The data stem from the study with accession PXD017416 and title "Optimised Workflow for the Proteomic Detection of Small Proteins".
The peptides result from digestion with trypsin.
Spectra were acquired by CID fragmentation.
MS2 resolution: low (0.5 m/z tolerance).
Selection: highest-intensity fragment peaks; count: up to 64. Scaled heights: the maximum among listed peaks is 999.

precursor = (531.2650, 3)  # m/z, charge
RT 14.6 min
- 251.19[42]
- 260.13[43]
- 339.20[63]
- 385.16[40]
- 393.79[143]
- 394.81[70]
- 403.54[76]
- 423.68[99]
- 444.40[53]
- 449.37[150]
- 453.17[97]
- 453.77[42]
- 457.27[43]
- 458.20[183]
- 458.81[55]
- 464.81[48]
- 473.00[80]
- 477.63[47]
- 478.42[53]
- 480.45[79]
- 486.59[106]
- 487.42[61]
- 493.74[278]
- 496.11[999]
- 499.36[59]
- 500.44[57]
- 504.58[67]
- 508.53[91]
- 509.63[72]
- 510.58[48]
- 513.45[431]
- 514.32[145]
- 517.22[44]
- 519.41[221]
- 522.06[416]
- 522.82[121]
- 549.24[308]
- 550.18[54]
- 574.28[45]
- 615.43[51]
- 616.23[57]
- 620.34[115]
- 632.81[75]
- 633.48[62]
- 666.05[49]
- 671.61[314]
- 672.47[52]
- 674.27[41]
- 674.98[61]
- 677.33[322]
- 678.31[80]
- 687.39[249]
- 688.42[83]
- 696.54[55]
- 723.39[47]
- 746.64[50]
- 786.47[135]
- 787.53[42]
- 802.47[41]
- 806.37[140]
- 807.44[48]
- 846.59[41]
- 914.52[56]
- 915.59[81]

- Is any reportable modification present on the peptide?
  No.

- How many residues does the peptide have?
  15 amino acid residues.

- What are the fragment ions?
  549.24 [y5], 620.34 [y6 +A], 677.33 [y7 +G], 339.20 [y7++], 806.37 [y8 +E], 453.17 [y9++ +V], 574.28 [b5], 687.39 [b6 +I], 786.47 [b7 +V], 393.79 [b7++], 915.59 [b8 +E], 458.20 [b8++], 486.59 [b9++ +G], 522.06 [b10++ +A], 615.43 [b12++ +GE], 449.37 [b8-H2O++], 513.45 [b10-H2O++], 550.18 [y5 13C], 678.31 [y7 13C], 688.42 [b6 13C], 787.53 [b7 13C], 807.44 [y8 13C]

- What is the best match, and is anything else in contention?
  KENTTIVEGAGETDK (99%)